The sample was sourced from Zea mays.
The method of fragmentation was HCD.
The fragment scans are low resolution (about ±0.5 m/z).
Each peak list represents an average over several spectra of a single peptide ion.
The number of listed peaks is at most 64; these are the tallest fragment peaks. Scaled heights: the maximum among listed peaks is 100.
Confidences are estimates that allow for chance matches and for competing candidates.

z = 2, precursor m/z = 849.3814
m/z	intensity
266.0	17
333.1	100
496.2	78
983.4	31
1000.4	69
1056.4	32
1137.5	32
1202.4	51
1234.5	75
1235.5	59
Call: YGENPHQSAAFYADK
Confidence: 90%
Alternative assignments: none in contention
Modifications: none | Matched intensity: 91% | Backbone bonds with an ion: 5 of 14
Fragment matches:
m/z 333.1: y3
m/z 496.2: y4
m/z 1000.4: y9
m/z 1137.5: y10
m/z 1234.5: y11
m/z 1202.4: b11
m/z 983.4: y9-NH3
m/z 1235.5: y11 iso1